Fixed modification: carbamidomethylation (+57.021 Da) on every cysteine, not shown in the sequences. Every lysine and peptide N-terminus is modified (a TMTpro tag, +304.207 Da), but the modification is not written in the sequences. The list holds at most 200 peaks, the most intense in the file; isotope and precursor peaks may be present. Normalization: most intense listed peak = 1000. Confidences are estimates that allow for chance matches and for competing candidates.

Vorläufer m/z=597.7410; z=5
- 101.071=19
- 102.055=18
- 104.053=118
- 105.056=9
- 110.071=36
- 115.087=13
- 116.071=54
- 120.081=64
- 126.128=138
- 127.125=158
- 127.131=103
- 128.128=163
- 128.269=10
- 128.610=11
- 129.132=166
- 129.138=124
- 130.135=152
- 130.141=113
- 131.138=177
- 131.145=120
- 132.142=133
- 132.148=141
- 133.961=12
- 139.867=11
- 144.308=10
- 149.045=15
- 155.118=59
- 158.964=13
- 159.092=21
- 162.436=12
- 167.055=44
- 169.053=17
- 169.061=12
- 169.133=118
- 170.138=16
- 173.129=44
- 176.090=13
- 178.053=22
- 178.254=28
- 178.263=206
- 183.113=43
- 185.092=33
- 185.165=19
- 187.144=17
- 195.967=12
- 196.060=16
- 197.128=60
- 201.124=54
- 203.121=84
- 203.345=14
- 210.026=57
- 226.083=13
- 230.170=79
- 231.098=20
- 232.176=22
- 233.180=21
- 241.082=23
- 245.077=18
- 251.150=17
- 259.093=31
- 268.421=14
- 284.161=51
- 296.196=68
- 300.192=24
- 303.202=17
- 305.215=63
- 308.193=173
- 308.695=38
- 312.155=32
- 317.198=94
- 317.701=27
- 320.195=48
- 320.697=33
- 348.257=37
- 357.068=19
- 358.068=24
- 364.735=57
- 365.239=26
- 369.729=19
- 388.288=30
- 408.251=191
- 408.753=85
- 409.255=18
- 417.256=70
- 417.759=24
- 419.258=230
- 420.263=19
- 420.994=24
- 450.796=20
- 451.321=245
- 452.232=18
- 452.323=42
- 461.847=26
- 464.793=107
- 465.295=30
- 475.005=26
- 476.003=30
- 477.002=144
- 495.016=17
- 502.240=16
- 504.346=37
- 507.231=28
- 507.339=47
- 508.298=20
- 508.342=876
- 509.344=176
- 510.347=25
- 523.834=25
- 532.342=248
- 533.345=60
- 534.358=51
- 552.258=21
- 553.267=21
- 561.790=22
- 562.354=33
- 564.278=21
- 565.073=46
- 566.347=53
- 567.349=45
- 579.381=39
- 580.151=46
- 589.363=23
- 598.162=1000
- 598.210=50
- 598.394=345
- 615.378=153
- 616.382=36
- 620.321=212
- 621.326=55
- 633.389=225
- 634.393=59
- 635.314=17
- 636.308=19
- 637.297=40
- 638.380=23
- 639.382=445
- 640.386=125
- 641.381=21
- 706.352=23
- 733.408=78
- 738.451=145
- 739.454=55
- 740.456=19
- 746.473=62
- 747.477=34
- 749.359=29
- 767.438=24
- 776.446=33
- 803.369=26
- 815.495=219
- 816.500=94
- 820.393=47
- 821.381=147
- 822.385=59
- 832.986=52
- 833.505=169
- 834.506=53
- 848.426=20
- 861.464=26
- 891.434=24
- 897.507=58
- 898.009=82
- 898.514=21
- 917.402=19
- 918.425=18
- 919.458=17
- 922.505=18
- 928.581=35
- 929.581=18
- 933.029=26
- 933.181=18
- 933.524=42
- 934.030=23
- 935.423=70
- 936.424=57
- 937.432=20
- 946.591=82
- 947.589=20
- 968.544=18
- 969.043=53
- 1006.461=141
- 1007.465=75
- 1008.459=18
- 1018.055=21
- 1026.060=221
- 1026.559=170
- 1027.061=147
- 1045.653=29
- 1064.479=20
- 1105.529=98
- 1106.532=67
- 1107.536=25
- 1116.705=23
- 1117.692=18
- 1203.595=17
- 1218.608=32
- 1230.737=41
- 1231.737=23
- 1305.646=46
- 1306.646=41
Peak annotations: Imm-E 102.055, Imm-M 104.053, Imm-M 13C 105.056, Imm-H 110.071, reporter 126.128, reporter 127.125, reporter 127.131, reporter 128.128, reporter 129.132, reporter 129.138, reporter 130.135, reporter 130.141, reporter 131.138, reporter 131.145, reporter 132.142, reporter 132.148, int. PV-28 169.133, int. PV-28 13C 170.138, int. LS-28 173.129, int. LS-18 183.113, int. PS 185.092, int. PV 197.128, int. LS 201.124, int. HL 251.150, int. PVV 296.196, int. SLV 300.192, whole tag 305.215, int. DPV 312.155, y(3)^2+ 320.195, y(3)^2+ 13C 320.697, y(4)^2+ 369.729, b(1) 419.258, b(1) 13C 420.263, y(1) 451.321, y(1) 13C 452.323, a(2) 504.346, y(2) 508.342, y(2) 13C 509.344, y(2) 13C2 510.347, b(2) 532.342, b(2) 13C 533.345, int. PSHLE 564.278, b(3)-18 615.378, b(3)-18 13C 616.382, b(3) 633.389, b(3) 13C 634.393, int. PSHLEA 635.314, y(3) 639.382, y(3) 13C 640.386, y(4) 738.451, y(4) 13C 739.454, y(4) 13C2 740.456, b(4) 746.473, b(4) 13C 747.477, b(12)-18^2+ 767.438, b(12)^2+ 776.446, b(5)-18 815.495, b(5)-18 13C 816.500, b(13)^2+ 832.986, b(5) 833.505, b(5) 13C 834.506, b(14)^2+ 897.507, b(14)^2+ 13C 898.009, b(14)^2+ 13C2 898.514, b(6)-18 928.581, b(6)-18 13C 929.581, b(15)^2+ 933.029, b(15)^2+ 13C 933.524, b(15)^2+ 13C2 934.030, b(6) 946.591, b(6) 13C 947.589, b(16)^2+ 968.544, b(17)^2+ 1026.060, b(17)^2+ 13C 1026.559, b(17)^2+ 13C2 1027.061, b(7) 1045.653, b(8) 1116.705, b(9) 1230.737, b(9) 13C 1231.737
Plausible peptides:
  NITLSLVANPSHLEAADPVVMGK, 0.99
Monoisotopic mass: 2983.6662 Da
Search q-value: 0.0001
Observed mass: 2983.669 Da

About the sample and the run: In terms of species, the sample is from Mus musculus. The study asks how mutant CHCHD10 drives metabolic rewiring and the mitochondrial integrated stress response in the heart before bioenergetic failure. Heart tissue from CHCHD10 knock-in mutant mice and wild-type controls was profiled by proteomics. Sample conditions: material: heart. Digestion protease: trypsin. How were the spectra acquired? On Orbitrap Fusion Lumos, using HCD.